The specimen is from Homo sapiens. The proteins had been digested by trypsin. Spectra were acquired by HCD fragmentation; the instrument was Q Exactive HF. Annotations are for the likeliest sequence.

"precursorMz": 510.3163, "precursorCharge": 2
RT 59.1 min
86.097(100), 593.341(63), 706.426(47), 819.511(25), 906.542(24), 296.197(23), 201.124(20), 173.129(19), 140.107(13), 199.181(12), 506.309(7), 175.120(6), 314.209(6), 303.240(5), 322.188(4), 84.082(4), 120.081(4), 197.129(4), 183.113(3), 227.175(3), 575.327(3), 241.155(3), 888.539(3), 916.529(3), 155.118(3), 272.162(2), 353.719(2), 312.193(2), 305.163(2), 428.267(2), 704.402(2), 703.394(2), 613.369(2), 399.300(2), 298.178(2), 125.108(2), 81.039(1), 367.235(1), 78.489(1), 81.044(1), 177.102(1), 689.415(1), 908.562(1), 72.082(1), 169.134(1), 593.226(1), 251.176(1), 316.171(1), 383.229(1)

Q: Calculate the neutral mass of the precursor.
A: Evaluating 2 × (m/z − 1.00728) gives 1018.618 Da.

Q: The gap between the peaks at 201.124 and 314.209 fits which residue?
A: The distance between the peaks is 113.085, which fits the residue mass of leucine or isoleucine (L/I), 113.084.

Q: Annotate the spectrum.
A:
  175.120 y1 +R
  322.188 y2 +F
  506.309 y3 +K[Propionyl]
  593.341 y4 +S
  706.426 y5 +I
  353.719 y5++
  819.511 y6 +L
  906.542 y7 +S
  201.124 b2 +LS
  314.209 b3 +L
  305.163 y2-NH3
  575.327 y4-H2O
  888.539 y7-H2O
  183.113 b2-H2O
  296.197 b3-H2O
  173.129 a2
  199.181 int. LI-CO
  227.175 int. LI
  272.162 int. SK[Propionyl]
  86.097 L/I immonium
  120.081 F immonium

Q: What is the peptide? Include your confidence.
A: LSLISK[Propionyl]FR
Probability correct: 90%
Alternatives: nothing close

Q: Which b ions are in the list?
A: b2 and b3.

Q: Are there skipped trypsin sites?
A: Count: 0.

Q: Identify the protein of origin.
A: Trifunctional enzyme subunit beta, mitochondrial (HADHB, P55084), residues 196 to 203 (other genes whose proteins hold it: 1).